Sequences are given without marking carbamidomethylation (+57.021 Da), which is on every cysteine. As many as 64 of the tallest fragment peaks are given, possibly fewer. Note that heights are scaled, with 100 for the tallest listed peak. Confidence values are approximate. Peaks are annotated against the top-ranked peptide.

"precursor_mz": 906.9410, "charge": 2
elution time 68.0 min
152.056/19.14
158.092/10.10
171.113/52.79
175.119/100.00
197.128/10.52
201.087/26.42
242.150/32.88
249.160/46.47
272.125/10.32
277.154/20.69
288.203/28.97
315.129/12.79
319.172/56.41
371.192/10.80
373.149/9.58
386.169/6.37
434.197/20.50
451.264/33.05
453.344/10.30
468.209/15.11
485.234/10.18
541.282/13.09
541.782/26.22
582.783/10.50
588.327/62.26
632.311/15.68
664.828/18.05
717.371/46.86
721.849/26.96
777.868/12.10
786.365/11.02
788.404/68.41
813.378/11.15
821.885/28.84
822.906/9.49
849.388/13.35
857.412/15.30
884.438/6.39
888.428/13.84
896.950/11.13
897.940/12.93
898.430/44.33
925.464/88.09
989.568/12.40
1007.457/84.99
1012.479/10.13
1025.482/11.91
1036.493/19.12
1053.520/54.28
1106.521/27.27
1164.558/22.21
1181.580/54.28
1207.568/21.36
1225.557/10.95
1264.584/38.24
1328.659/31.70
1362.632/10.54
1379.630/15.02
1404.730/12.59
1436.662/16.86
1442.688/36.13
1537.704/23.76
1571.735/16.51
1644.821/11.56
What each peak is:
175.119 → y1 +R
288.203 → y2 +L
451.264 → y3 +Y
588.327 → y4 +H
717.371 → y5 +E
788.404 → y6 +A
925.464 → y7 +H
1053.520 → y8 +Q
1181.580 → y9 +Q
1328.659 → y10 +F
664.828 → y10(2+)
1442.688 → y11 +N
721.849 → y11(2+)
1571.735 → y12 +E
786.365 → y12(2+)
821.885 → y13(2+) +A
857.412 → y14(2+) +A
171.113 → b2 +VA
242.150 → b3 +A
371.192 → b4 +E
485.234 → b5 +N
632.311 → b6 +F
888.428 → b8 +QQ
1025.482 → b9 +H
1225.557 → b11 +AE
1362.632 → b12 +H
158.092 → y1-NH3
1036.493 → y8-NH3
1164.558 → y9-NH3
582.783 → y9-NH3(2+)
777.868 → y12-NH3(2+)
813.378 → y13-NH3(2+)
468.209 → b5-NH3
1007.457 → b9-H2O
897.940 → precursor-H2O(2+)
898.430 → precursor-NH3(2+)
201.087 → int(AE)
249.160 → int(YL-CO)
272.125 → int(AAE)
277.154 → int(YL)
315.129 → int(AEN)
386.169 → int(AAEN)
Sequence: VAAENFQQHAEHYLR - 0.99
Modifications: none
Chemical formula: C80H117N25O24
Error: -1.6 ppm
Matched intensity: 76%
Backbone bonds with an ion: 14 of 14
Observed mass: 1811.867 Da
Residues whose order the peaks leave open: none

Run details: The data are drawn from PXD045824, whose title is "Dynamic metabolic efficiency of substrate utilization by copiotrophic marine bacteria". The study's record names Alteromonas macleodii and Ruegeria pomeroyi DSS-3. Sample conditions: strain: DSS-3; material: cells; medium: glucose + acetate. Cleavage enzyme: trypsin. Note that the instrument was Orbitrap Fusion.